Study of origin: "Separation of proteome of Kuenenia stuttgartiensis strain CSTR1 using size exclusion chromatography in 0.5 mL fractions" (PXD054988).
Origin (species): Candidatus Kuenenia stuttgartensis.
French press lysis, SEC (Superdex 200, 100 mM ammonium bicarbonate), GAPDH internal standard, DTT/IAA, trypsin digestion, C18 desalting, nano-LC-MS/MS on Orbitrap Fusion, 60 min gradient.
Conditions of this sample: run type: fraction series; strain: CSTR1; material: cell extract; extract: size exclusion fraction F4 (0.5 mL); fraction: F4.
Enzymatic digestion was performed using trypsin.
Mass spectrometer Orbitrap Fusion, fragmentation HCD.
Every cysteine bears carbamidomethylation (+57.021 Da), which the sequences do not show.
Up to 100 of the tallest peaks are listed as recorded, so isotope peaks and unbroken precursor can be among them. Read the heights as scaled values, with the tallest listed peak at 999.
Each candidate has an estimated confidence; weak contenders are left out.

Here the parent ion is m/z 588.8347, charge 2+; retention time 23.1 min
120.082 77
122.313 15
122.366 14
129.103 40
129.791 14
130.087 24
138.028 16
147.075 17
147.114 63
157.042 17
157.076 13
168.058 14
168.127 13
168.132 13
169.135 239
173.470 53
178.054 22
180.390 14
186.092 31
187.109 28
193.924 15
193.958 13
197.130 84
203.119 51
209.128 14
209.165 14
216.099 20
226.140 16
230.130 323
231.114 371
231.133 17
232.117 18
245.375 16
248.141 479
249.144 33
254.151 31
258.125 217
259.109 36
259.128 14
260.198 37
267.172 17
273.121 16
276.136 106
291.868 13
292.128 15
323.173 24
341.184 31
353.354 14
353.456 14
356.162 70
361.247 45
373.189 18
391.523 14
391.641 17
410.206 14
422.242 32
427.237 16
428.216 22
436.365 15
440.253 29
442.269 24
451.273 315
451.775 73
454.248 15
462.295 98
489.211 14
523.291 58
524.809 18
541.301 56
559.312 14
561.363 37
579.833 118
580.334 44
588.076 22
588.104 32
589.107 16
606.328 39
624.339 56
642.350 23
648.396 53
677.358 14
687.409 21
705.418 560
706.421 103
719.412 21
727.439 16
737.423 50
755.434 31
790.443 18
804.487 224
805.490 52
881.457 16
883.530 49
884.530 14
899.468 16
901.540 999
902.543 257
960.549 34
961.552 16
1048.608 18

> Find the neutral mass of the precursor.
First m/z − 1.00728, then × 2: 1175.655 Da.

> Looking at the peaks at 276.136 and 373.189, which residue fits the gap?
The spacing comes out at 97.053. That corresponds to proline (P), residue mass 97.053.

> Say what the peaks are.
- 120.082: imm F
- 129.103: y1-H2O
- 130.087: y1-NH3
- 147.114: y1
- 169.135: int. PV-CO
- 187.109: int. SV
- 197.130: int. PV
- 248.141: a2
- 249.144: a2 isotope
- 254.151: int. PVG
- 258.125: b2-H2O
- 259.109: b2-NH3
- 259.128: b2-H2O isotope
- 260.198: y2
- 276.136: b2
- 341.184: int. PVGS
- 356.162: b3-NH3
- 361.247: y3
- 373.189: b3
- 440.253: int. PVGSV
- 442.269: y9-H2O++
- 451.273: y9++
- 451.775: y9++ isotope
- 454.248: b4-H2O
- 462.295: y4
- 524.809: y10++
- 541.301: int. PVGSVT
- 561.363: y5
- 579.833: prec-H2O++
- 580.334: prec-H2O++ isotope
- 648.396: y6
- 687.409: y7-H2O
- 705.418: y7
- 706.421: y7 isotope
- 804.487: y8
- 805.490: y8 isotope
- 883.530: y9-H2O
- 884.530: y9-H2O isotope
- 899.468: b9-H2O
- 901.540: y9
- 902.543: y9 isotope
- 1048.608: y10

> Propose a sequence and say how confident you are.
QFPVGSVTTLK
How sure: 99%
Next best: -

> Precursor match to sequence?
m/z (calc) = 588.8348; error = -0.2 ppm.